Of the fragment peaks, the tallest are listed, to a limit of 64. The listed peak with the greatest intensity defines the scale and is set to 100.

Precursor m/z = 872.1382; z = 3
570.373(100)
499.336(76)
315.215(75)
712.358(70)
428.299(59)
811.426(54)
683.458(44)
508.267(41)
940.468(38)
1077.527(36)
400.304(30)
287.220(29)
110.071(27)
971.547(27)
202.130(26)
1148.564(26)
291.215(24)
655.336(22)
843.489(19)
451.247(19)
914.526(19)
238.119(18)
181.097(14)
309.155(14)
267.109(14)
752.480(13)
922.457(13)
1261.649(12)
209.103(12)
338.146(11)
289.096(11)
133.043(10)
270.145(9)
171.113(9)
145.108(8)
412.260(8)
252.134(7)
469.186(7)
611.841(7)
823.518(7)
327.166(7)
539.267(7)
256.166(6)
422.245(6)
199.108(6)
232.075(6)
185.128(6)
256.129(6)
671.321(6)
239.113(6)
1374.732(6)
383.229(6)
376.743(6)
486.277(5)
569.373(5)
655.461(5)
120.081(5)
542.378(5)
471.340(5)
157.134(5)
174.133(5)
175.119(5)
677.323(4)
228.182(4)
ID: (itraq4)-GLIAAIC(cam)AGPTALLAHEVGFGC(cam)K(itraq4)
Probability: 99%
Formula: C111[13C]6H192N30[15N]2O31S2; Theoretical neutral mass: 2613.4015 Da; Precursor mass error: -3.3 ppm; Explained intensity: 91%; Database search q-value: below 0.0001; Protein: Parkinson disease protein 7 homolog (Park7, Q99LX0); Protein's organism: Mus musculus; Precursor neutral mass: 2613.393 Da; Order taken from the database: P10-A12
Explained peaks:
  110.071 Imm-H
  120.081 Imm-F
  133.043 Imm-C(cam)
  145.108 tag ion
  157.134 int(IA-CO)
  171.113 int(PT-CO)
  181.097 int(PT-H2O)
  185.128 int(IA)
  199.108 int(PT)
  202.130 b1
  209.103 int(AH)
  232.075 int(C(cam)A)
  238.119 int(GPT-H2O)
  239.113 int(HE-CO)
  252.134 int(PTA-H2O)
  256.129 int(GPT)
  256.166 int(IAA)
  267.109 int(HE)
  270.145 int(PTA)
  287.220 a2
  289.096 int(C(cam)AG)
  291.215 y1
  315.215 b2
  327.166 int(AGPT)
  338.146 int(AHE)
  383.229 int(PTAL)
  400.304 a3
  428.299 b3
  451.247 y2
  471.340 a4
  499.336 b4
  508.267 y3
  539.267 y8 2+
  542.378 a5
  570.373 b5
  655.336 y4
  655.461 a6
  683.458 b6
  712.358 y5
  811.426 y6
  843.489 b7
  914.526 b8
  922.457 y7-H2O
  940.468 y7
  971.547 b9
  1077.527 y8
  1148.564 y9
  1261.649 y10
  1374.732 y11

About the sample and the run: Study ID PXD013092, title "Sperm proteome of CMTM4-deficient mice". Species: Mus musculus. Recorded for this sample: material: sperm; itraq mix: Cmtm4 knockout and wild type. The proteins had been digested by trypsin. Mass spectrometer: Q Exactive.